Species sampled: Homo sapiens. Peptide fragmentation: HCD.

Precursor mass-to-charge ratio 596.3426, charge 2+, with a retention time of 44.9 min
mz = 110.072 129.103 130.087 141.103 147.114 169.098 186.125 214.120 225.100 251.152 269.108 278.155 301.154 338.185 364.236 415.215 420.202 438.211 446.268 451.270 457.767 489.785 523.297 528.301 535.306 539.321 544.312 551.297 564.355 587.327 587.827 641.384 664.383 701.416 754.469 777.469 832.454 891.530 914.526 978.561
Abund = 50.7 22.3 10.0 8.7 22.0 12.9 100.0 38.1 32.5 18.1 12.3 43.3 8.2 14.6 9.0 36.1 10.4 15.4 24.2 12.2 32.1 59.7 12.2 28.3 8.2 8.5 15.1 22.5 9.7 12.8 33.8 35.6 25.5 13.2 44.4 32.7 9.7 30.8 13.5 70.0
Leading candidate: NVSHLILHMK
Match confidence: 99%
Other possibilities: none
Modified residues: none; Formula: C53H90N16O13S; Calculated mass: 1190.6594 Da; Precursor mass error: +9.4 ppm; Share of listed intensity explained: 90%; From protein: Toll-like receptor 2 (TLR2, O60603); Neutral mass: 1190.671 Da; Order not shown by the fragments: none
Peak labels:
- y1, 147.114
- y2, 278.155
- y3, 415.215
- y4, 528.301
- y5, 641.384
- y6, 754.469
- y7, 891.530
- y7²⁺, 446.268
- y8, 978.561
- y8²⁺, 489.785
- y9²⁺, 539.321
- b2, 214.120
- b3, 301.154
- b4, 438.211
- b5, 551.297
- b6, 664.383
- b7, 777.469
- b8, 914.526
- b8²⁺, 457.767
- y1-H2O, 129.103
- y1-NH3, 130.087
- b4-H2O, 420.202
- a2, 186.125
- prec-NH3²⁺, 587.827
- int SH, 225.100
- int HL, 251.152
- int HM, 269.108
- int SHL, 338.185
- int HLI, 364.236
- int SHLI, 451.270
- imm H, 110.072